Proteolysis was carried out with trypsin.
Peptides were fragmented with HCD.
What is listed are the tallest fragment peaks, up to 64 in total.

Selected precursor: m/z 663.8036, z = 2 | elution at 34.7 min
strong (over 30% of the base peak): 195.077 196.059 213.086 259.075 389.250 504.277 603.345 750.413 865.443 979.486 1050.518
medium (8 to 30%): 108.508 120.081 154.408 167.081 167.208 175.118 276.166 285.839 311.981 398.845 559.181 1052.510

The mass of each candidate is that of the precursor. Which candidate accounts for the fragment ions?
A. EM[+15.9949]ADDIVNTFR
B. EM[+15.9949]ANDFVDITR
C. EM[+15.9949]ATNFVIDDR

Answer B: EM[+15.9949]ANDFVDITR. Matched ions (b and y): 3 for A, 9 for B and 3 for C.

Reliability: very strong, 99%
Fragment assignments:
120.08 → imm F
175.12 → y1
213.09 → b2-CH4SO
259.08 → b2-H2O
276.17 → y2
389.25 → y3
504.28 → y4
559.18 → b5-H2O
603.35 → y5
750.41 → y6
865.44 → y7
979.49 → y8
1050.52 → y9